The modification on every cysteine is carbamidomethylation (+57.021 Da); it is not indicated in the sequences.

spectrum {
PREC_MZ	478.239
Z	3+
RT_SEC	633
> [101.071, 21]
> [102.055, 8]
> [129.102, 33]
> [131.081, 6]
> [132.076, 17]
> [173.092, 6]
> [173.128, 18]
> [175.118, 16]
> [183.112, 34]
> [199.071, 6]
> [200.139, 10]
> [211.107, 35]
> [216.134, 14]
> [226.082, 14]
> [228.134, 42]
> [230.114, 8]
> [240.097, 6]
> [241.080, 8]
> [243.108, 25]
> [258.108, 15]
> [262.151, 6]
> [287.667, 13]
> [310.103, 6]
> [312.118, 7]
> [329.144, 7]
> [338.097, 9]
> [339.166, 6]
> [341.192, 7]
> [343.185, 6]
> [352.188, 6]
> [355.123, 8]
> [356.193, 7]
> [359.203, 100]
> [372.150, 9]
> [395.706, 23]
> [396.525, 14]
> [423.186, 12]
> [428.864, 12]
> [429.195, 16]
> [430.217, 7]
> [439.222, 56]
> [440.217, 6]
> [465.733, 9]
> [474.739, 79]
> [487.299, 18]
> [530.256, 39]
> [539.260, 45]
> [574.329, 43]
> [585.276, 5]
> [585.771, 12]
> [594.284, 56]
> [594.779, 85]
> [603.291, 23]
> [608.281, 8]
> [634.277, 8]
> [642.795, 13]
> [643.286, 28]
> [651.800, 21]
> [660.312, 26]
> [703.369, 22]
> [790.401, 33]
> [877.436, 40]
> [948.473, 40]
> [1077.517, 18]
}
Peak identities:
y1 +R: 175.118
y2 +S: 262.151
y3 +P: 359.203
y4 +K: 487.299
y5 +S: 574.329
y5++: 287.667
y6 +E: 703.369
y6++: 352.188
y7 +S: 790.401
y7++: 395.706
y8 +S: 877.436
y8++: 439.222
y9 +A: 948.473
y9++: 474.739
y10 +E: 1077.517
y10++: 539.260
y11++ +Q: 603.291
y12++ +N: 660.312
b2 +LN: 228.134
b3 +Q: 356.193
y3-H2O: 341.192
y6-H2O++: 343.185
y8-H2O++: 430.217
y9-H2O++: 465.733
y10-H2O++: 530.256
y11-H2O++: 594.284
y11-NH3++: 594.779
y12-NH3++: 651.800
b2-NH3: 211.107
b3-NH3: 339.166
a2: 200.139
internal-SK: 216.134
internal-QE-CO: 230.114
internal-QE-H2O: 240.097
internal-NQ: 243.108
internal-QE: 258.108
internal-QEA: 329.144
internal-NQE: 372.150
immonium Q: 101.071
immonium E: 102.055
First choice: LNQEASSESKPSR, probability 0.99
Mods: none; Formula: C57H97N19O24; Share of listed intensity explained: 77%; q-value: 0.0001; Precursor neutral mass: 1431.695 Da

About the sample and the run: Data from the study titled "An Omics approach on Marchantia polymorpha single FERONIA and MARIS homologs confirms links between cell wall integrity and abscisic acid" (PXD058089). Sampled organism(s): Marchantia polymorpha. Sample conditions: run type: fraction series; material: thallus with rhizoids; pooled conditions: Tak-1, Tak-2, Mpfer-1, Mpmri-1; extract: strong cation exchange fractionation; fraction: SCX fraction 7. Digestion enzyme: trypsin. Tandem mass spectra were obtained on Q Exactive Plus by means of HCD fragmentation.